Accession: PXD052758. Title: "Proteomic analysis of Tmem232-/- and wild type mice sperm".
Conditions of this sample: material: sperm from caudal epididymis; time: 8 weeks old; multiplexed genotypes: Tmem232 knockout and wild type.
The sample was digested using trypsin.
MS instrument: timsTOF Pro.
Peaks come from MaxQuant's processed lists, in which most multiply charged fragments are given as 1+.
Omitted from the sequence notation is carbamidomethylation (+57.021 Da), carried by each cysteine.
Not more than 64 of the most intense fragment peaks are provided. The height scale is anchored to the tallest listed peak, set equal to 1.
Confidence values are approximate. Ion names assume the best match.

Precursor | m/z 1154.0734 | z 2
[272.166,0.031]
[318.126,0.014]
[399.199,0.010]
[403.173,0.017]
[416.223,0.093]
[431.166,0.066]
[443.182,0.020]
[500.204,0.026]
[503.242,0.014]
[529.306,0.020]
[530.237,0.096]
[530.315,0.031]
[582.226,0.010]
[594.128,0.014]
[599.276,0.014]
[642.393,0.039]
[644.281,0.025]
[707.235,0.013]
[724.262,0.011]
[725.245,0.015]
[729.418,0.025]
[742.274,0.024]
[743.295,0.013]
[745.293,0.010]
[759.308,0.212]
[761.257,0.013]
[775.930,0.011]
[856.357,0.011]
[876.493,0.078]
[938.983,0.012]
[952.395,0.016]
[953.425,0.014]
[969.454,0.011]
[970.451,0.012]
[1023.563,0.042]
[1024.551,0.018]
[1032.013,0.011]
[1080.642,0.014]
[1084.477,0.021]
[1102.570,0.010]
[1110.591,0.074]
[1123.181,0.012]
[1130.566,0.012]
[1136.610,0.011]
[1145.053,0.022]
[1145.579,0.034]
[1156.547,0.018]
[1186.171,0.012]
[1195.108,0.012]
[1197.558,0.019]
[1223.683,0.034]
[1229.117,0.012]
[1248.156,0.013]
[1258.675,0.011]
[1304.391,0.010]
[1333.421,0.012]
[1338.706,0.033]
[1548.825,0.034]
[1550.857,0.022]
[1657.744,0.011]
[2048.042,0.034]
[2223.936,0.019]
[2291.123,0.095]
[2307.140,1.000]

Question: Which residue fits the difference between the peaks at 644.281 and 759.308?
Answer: Delta = 115.027; match: aspartate (D) (residue mass 115.027).

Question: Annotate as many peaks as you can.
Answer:
272.17,y2 +PR
416.22,y4 +GS
529.31,y5 +I
642.39,y6 +L
729.42,y7 +S
876.49,y8 +F
1023.56,y9 +F
1110.59,y10 +S
1223.68,y11 +L
1338.71,y12 +D
1548.83,y14 +PI
938.98,y17^2 +VND
2048.04,y19 +GN
431.17,b4
530.24,b5 +V
644.28,b6 +N
759.31,b7 +D
856.36,b8 +P
969.45,b9 +I
1084.48,b10 +D
1197.56,b11 +L
399.20,y4-NH3
742.27,b7-NH3
403.17,a4
1145.05,precursor-H2O^2
1145.58,precursor-NH3^2
2307.14,precursor
970.45,b9+i

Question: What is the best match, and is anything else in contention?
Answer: CVGNVNDPIDLSFFSLIGSPR (high)

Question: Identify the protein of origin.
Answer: Hyaluronidase PH-20 (Spam1, P48794), residues 60 to 80.

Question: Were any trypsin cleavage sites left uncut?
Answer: Count: 0.

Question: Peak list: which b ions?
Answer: b4, b5, b6, b7, b8, b9, b10 and b11.

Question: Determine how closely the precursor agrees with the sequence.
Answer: The theoretical m/z is 1154.0755, which gives an error of -1.9 ppm.